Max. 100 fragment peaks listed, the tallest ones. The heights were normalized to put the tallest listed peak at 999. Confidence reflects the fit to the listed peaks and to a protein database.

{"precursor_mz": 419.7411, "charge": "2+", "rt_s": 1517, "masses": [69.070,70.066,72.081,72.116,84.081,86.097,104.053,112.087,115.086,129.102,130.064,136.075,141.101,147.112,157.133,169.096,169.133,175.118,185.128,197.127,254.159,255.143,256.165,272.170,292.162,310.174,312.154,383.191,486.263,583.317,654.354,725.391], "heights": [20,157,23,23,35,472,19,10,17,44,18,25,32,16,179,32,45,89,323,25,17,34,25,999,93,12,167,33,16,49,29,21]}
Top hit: IAAPVDPR
Est. probability: 99%
PTMs: none | Formula: C37H63N11O11 | Share of listed intensity explained: 93% | Cleavages seen: 6 of 7 | From protein: Peptide deformylase (def, A0A0K2GCZ5) | Residues: 17-24 | Protein's organism: Nitrospira moscoviensis
Fragment ions: 70.066: imm P; 72.081: imm V; 86.097: imm L/I; 112.087: imm R-NH3; 141.101: int. AP-CO; 157.133: a2; 169.096: int. AP; 169.133: int. PV-CO; 175.118: y1; 185.128: b2; 197.127: int. PV; 254.159: y2-H2O; 255.143: y2-NH3; 256.165: b3; 272.170: y2; 292.162: y5^2; 312.154: int. PVD; 383.191: int. APVD; 486.263: y4; 583.317: y5; 654.354: y6; 725.391: y7

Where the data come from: Sample origin: Nitrospira moscoviensis. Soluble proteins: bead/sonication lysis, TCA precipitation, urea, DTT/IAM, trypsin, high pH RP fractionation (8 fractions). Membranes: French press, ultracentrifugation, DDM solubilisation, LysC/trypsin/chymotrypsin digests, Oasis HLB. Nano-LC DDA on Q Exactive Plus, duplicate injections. Sample conditions: run type: fraction series; strain: M-1; genome: NZ_CP011801.1; material: cells; medium: NOB mineral salts medium with nitrite; setting: membrane bioreactor, steady state; extract: soluble protein fraction, high pH reversed-phase fractionated; fraction: high pH fraction 3. Digested with trypsin.